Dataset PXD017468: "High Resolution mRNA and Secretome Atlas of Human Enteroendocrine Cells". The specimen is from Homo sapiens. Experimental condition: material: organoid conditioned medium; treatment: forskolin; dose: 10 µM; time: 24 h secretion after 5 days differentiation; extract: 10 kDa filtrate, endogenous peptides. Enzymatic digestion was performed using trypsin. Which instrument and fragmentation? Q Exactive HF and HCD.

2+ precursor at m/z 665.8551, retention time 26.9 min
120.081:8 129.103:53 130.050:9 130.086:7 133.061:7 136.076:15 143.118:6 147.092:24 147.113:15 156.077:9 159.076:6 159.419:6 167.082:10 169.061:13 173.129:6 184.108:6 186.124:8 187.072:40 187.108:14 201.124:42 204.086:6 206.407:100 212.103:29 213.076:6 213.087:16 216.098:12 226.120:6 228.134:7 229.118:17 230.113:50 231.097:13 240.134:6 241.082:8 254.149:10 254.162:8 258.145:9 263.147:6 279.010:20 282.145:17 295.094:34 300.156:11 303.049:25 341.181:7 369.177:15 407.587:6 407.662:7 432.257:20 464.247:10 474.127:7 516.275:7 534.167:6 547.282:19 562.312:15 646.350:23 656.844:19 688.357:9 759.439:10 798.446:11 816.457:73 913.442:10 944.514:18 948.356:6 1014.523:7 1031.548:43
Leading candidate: EGLSQGLVDREK
P(correct): 0.99
PTMs: none
Chemical formula: C55H95N17O21
Explained intensity: 42%
Bond coverage: 9 of 11
Taxon: Homo sapiens
Measured neutral mass: 1329.696 Da
Residues whose order the peaks leave open: E1-G2, R10-E11
Ions assigned: y(1) (147.113) | y(3) (432.257) | y(4) (547.282) | y(5) (646.350) | y(6) (759.439) | y(7) (816.457) | y(8) (944.514) | y(9) (1031.548) | y(9)++ (516.275) | b(2) (187.072) | b(3) (300.156) | y(1)-H2O (129.103) | y(1)-NH3 (130.086) | y(2)-H2O (258.145) | y(7)-H2O (798.446) | y(8)-NH3++ (464.247) | y(9)-NH3 (1014.523) | b(2)-H2O (169.061) | b(3)-H2O (282.145) | b(4)-H2O (369.177) | a(2) (159.076) | p-H2O++ (656.844)